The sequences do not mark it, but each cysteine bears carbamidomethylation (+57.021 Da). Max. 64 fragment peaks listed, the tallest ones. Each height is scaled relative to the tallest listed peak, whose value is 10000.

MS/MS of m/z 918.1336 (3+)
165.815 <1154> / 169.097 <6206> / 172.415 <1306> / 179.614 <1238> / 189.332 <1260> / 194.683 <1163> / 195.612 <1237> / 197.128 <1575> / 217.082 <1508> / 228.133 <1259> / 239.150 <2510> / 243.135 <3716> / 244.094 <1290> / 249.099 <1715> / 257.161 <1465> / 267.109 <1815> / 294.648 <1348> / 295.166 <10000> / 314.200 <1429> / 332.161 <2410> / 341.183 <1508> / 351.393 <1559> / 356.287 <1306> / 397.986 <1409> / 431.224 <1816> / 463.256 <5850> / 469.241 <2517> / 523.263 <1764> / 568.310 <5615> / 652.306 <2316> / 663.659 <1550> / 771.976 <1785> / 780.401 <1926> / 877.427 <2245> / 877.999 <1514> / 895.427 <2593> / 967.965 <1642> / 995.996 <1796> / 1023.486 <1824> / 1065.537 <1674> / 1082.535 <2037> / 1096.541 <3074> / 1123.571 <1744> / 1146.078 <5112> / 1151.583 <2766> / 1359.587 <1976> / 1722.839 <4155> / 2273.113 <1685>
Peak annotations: 295.166 is y(2) +YL; 463.256 is y(4) +PA; 257.161 is b(2) +KQ; 523.263 is b(4) +HE; 652.306 is b(5) +E; 780.401 is b(6) +K; 895.427 is b(7) +D; 1023.486 is b(8) +Q; 1151.583 is b(9) +K; 1722.839 is b(14); 967.965 is b(16)^2+ +PD; 239.150 is b(2)-H2O; 2273.113 is b(20)-NH3; 228.133 is internal-GAV; 332.161 is internal-PAY; 341.183 is internal-PDK; 469.241 is internal-QPDK; 568.310 is internal-PDKGAV
Proposed peptides:
  KQHEEKDQKNTVEQPDKGAVPAYL, strong
Modifications: none
Calculated monoisotopic mass: 2751.3828 Da
Error: -1.4 ppm
Matched intensity: 48%
Cleavages seen: 11 of 23
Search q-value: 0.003
Source protein: Ribosome biogenesis protein NSA2 homolog (CELE_W09C5.1, G5EFH0)
Location: 66-89
Order taken from the database: K1-Q2, H3-E4, N10-Q14, P15-D16, K17-V20, P21-A22, Y23-L24

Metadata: This one is from Caenorhabditis elegans. The sample: strain: syp-4::ha(ie29); gfp::cosa-1(meIs8); genotype: HA-tagged SYP-4, GFP-tagged COSA-1; material: meiotic nuclei from germline; time: young adult (48 hours after L1); medium: peptone-enriched nematode growth medium with E. coli OP50; treatment: bait: anti-HA antibody (SYP-4::HA); extract: anti-HA immunoprecipitation, in-gel digestion. The proteins underwent chymotrypsin digestion.